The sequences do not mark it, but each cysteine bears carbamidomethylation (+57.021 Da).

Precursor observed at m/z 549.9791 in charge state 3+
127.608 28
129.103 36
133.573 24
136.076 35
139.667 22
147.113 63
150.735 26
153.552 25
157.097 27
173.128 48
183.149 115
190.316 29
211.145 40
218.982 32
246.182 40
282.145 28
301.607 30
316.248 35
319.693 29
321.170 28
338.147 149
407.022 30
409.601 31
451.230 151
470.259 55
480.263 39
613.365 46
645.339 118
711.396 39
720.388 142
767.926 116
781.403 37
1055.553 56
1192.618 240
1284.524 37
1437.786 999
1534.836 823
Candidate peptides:
  LPPDYAIREPIHVK [90%]
PTMs: none | Molecular formula: C77H122N20O20 | Calculated monoisotopic mass: 1646.9144 Da | Mass error: +0.6 ppm | Matched intensity: 60% | Backbone bonds with an ion: 5 of 13 | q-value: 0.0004 | Protein match: Sortilin-related receptor (LOC113495973, A0A7E5VR08) | Measured neutral mass: 1646.915 Da | Order not shown by the fragments: P3-E9, P10-H12
Peak assignments:
127.608 28 ?
129.103 36 y1-18
133.573 24 ?
136.076 35 imm(Y)
139.667 22 ?
147.113 63 y1
150.735 26 ?
153.552 25 ?
157.097 27 ?
173.128 48 ?
183.149 115 a2
190.316 29 ?
211.145 40 b2
218.982 32 ?
246.182 40 y2
282.145 28 ?
301.607 30 ?
316.248 35 ?
319.693 29 ?
321.170 28 ?
338.147 149 ?
407.022 30 ?
409.601 31 ?
451.230 151 ?
470.259 55 ?
480.263 39 ?
613.365 46 ?
645.339 118 ?
711.396 39 ?
720.388 142 ?
767.926 116 y13^2+
781.403 37 ?
1055.553 56 b9
1192.618 240 ?
1284.524 37 ?
1437.786 999 y12
1534.836 823 y13

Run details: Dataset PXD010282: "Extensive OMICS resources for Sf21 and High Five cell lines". Species in the dataset: Spodoptera frugiperda and Trichoplusia ni. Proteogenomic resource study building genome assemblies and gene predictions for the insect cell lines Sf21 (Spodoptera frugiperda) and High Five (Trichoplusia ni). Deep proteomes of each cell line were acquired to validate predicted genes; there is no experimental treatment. Conditions of this sample: strain: High Five; material: cells; extract: tryptic peptides, high pH reversed-phase prefractionated; method: MaxQuant Andromeda peak list, HCD FTMS. Proteolytic enzyme: trypsin. Peaks come from MaxQuant's processed lists, in which most multiply charged fragments are given as 1+.